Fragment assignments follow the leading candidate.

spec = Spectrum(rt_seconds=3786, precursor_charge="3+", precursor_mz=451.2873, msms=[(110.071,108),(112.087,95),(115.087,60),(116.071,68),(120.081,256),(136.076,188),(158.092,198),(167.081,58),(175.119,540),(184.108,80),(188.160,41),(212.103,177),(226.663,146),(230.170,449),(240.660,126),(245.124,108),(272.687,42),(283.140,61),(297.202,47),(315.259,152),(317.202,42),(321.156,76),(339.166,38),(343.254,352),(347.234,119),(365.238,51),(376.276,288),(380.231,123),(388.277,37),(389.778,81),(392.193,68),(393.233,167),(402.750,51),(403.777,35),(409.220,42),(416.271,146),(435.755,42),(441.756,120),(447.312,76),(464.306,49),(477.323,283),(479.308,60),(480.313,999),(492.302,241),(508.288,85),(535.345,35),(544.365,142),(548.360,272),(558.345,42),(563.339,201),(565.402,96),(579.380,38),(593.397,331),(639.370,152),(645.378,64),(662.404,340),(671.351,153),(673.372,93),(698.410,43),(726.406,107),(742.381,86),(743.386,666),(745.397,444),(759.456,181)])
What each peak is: 376.276 y1 +K(+229.16); 477.323 y2 +T; 548.360 y3 +A; 662.404 y4 +N; 759.456 y5 +P; 380.231 y5^2+; 343.254 b1 +(+229.16)-I; 480.313 b2 +H; 240.660 b2^2+; 593.397 b3 +L; 297.202 b3^2+; 402.750 b5^2+ +PN; 645.378 y4-NH3; 315.259 a1; 565.402 a3; 283.140 int. PNA; 110.071 immonium H; 230.170 intact tag
Possible peptides:
1. (+229.16)-IHLPNATK(+229.16) (99%)
Modified residues: a TMT 6/10/11-plex tag on the N-terminus and a TMT 6/10/11-plex tag on K8 | Calculated mass: 1350.8389 Da | Precursor error: +0.9 ppm | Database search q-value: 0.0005 | Observed mass: 1350.840 Da

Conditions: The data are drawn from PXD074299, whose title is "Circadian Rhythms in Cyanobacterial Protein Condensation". The sample was obtained from Synechococcus elongatus PCC 7942 = FACHB-805. Recorded for this sample: strain: PCC 7942; time: dusk; extract: insoluble pellet fraction. Cleavage enzyme: trypsin. Spectra were acquired by HCD fragmentation; the instrument was Orbitrap Fusion Lumos.